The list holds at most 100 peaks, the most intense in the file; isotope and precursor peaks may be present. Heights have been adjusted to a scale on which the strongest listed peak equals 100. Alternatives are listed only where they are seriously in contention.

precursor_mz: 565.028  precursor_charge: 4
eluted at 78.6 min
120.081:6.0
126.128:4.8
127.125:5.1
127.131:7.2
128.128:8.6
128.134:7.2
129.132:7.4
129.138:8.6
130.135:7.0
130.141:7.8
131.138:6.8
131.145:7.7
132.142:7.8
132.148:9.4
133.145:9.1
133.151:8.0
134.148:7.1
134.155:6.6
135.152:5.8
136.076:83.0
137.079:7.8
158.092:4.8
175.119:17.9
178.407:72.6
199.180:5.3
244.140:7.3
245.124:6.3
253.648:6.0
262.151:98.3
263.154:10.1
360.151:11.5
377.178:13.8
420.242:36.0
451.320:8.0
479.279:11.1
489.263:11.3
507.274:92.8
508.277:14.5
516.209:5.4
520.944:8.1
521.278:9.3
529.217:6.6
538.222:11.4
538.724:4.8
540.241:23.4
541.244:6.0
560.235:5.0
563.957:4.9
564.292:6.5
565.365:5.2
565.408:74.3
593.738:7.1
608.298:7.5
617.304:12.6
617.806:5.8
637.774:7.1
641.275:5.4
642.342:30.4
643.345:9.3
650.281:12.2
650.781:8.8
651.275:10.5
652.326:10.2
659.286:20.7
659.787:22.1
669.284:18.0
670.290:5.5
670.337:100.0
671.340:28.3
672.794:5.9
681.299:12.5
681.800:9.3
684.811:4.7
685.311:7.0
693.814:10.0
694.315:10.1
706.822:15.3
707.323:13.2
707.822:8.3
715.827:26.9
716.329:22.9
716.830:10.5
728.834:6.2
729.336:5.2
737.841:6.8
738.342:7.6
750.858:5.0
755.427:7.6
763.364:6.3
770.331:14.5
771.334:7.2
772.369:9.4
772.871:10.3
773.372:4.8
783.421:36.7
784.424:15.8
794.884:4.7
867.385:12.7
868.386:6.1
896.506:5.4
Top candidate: (tmtpro)-DSYLILETLPTEYDSR plus a calcium ion in place of two protons (+37.947 Da), site not determined - 90%
Protein: 26S proteasome regulatory subunit 6A (PSMC3, P17980)
Organism: Homo sapiens
Observed mass: 2256.083 Da
Peak assignments: 126.128 reporter ion; 127.125 reporter ion; 127.131 reporter ion; 128.128 reporter ion; 128.134 reporter ion; 129.132 reporter ion; 129.138 reporter ion; 130.135 reporter ion; 130.141 reporter ion; 131.138 reporter ion; 131.145 reporter ion; 132.142 reporter ion; 132.148 reporter ion; 133.145 reporter ion; 133.151 reporter ion; 134.148 reporter ion; 134.155 reporter ion; 135.152 reporter ion; 136.076 imm(Y); 137.079 imm(Y) M+1; 158.092 y1-NH3; 175.119 y1; 244.140 y2-H2O; 245.124 y2-NH3; 262.151 y2; 263.154 y2 M+1; 360.151 y3-NH3; 377.178 y3; 420.242 b1; 479.279 a2; 489.263 b2-H2O; 507.274 b2; 508.277 b2 M+1; 540.241 y4; 541.244 y4 M+1; 642.342 a3; 643.345 a3 M+1; 651.275 y5-H2O; 652.326 b3-H2O; 669.284 y5; 670.290 y5 M+1; 670.337 b3; 671.340 b3 M+1; 681.299 y11²⁺; 681.800 y11²⁺ M+1; 728.834 y12-H2O²⁺; 729.336 y12-H2O²⁺ M+1; 737.841 y12²⁺; 738.342 y12²⁺ M+1; 755.427 a4; 770.331 y6; 771.334 y6 M+1; 783.421 b4; 784.424 b4 M+1; 867.385 y7; 868.386 y7 M+1; 896.506 b5

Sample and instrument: Taxonomy: Homo sapiens. Digestion enzyme: trypsin. Data were collected with HCD fragmentation on Orbitrap Fusion Lumos.